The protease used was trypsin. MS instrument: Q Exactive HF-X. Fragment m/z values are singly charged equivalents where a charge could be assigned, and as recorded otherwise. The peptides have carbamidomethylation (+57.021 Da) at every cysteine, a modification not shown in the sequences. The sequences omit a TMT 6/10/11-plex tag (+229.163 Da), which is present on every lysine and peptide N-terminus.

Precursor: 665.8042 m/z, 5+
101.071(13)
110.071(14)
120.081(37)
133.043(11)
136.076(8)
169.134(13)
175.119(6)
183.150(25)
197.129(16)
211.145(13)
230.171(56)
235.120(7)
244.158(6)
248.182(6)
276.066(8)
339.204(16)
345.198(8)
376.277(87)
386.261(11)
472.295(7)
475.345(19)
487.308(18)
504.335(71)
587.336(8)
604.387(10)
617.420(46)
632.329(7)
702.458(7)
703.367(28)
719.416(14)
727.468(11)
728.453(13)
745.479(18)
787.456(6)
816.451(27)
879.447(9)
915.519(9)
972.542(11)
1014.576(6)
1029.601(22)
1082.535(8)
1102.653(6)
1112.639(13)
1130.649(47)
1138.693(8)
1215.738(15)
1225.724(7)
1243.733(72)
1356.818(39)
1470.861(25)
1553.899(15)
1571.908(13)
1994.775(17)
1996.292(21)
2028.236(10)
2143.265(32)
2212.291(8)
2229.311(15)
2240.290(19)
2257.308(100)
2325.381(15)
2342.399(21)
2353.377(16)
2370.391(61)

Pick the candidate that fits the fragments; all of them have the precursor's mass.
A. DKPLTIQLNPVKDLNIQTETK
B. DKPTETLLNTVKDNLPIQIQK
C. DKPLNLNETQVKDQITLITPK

It's B: DKPTETLLNTVKDNLPIQIQK. Count the b and y ions that match: 3 for A, 16 for B and 3 for C.

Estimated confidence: 0.99
Labelled peaks: 376.277 = y1 +K | 504.335 = y2 +Q | 617.420 = y3 +I | 745.479 = y4 +Q | 345.198 = b1 +D | 702.458 = b2 +K | 1029.601 = b5 +PTE | 1130.649 = b6 +T | 1243.733 = b7 +L | 1356.818 = b8 +L | 1470.861 = b9 +N | 1571.908 = b10 +T | 2028.236 = b12 +VK | 2143.265 = b13 +D | 2257.308 = b14 +N | 2370.391 = b15 +L | 487.308 = y2-NH3 | 244.158 = y2-NH3++ | 727.468 = y4-H2O | 728.453 = y4-NH3 | 1112.639 = b6-H2O | 1225.724 = b7-H2O | 1553.899 = b10-H2O | 2240.290 = b14-NH3 | 2353.377 = b15-NH3 | 1102.653 = a6 | 1215.738 = a7 | 2229.311 = a14 | 2342.399 = a15 | 183.150 = internal-LP-CO | 211.145 = internal-LP | 339.204 = internal-PIQ | 587.336 = internal-KDN | 101.071 = Q immonium | 230.171 = intact tag